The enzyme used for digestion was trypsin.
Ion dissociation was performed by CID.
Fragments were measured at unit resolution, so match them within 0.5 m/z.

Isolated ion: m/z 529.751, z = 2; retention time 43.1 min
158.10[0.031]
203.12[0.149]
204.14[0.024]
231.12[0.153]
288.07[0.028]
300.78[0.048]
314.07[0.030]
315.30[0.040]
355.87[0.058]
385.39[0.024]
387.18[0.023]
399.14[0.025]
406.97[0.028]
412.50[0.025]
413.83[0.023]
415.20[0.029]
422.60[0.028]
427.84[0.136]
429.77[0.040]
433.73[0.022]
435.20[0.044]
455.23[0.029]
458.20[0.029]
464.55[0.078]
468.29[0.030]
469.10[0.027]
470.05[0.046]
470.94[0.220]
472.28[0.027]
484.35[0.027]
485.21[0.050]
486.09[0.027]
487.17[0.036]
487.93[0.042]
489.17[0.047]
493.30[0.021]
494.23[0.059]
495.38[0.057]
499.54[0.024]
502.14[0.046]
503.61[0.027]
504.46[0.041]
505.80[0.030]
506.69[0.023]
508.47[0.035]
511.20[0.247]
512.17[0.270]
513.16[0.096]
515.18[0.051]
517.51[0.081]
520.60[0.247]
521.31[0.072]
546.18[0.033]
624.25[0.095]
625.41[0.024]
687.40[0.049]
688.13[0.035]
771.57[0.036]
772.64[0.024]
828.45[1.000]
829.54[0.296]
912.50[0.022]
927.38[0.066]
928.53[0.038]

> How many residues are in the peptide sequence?
9 residues.

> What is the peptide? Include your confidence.
MVGFENYAK
ID confidence: 99%

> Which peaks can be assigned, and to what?
624.25 (y5), 828.45 (y7), 927.38 (y8), 231.12 (b2), 288.07 (b3), 435.20 (b4), 912.50 (b8), 546.18 (b5-H2O), 203.12 (a2), 520.60 (prec-H2O^2+), 625.41 (y5 M+1), 829.54 (y7 M+1), 928.53 (y8 M+1)

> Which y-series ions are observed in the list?
y5, y7 and y8.

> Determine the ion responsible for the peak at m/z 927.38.
For m/z 927.38, the assignment is y8: the last 8 residues (VGFENYAK), charge 1+.